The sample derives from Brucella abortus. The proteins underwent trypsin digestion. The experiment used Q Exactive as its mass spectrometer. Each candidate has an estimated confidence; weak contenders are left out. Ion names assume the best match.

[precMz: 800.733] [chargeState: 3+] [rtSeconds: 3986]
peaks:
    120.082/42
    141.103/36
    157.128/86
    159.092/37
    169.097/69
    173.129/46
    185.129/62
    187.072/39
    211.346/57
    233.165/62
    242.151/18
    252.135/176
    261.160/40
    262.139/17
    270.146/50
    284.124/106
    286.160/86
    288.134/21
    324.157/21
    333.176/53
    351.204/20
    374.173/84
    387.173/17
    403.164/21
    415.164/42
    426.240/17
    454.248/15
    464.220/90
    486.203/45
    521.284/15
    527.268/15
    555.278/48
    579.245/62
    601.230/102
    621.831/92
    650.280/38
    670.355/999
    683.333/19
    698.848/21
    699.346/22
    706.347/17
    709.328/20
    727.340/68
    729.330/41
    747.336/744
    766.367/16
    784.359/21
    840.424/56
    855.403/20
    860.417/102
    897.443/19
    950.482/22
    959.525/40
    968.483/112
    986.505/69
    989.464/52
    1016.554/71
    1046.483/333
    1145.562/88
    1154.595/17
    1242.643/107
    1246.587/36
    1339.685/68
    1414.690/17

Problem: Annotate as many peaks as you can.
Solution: {"262.139": "y2", "333.176": "y3", "464.220": "y4", "579.245": "y5", "650.280": "y6", "747.336": "y7", "374.173": "y7(2+)", "860.417": "y8", "989.464": "y9", "1046.483": "y10", "1145.562": "y11", "1246.587": "y12", "1414.690": "y14", "185.129": "b2", "986.505": "b10", "1154.595": "b12", "729.330": "y7-H2O", "698.848": "y14-H2O(2+)", "699.346": "y14-NH3(2+)", "454.248": "b4-H2O", "727.340": "b7-H2O", "840.424": "b8-H2O", "897.443": "b9-H2O", "968.483": "b10-H2O", "141.103": "int. AP-CO", "169.097": "int. AP", "187.072": "int. GE", "242.151": "int. IGA", "252.135": "int. PAT-H2O", "270.146": "int. PAT", "284.124": "int. PAD", "288.134": "int. TW", "403.164": "int. TWD", "415.164": "int. PADM", "486.203": "int. PADMA", "555.278": "int. PATVGE", "601.230": "int. PADMAD", "159.092": "Imm-W"}

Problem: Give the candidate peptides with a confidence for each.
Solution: ALTWDGTIGAPATVGEIPADMADK [confident]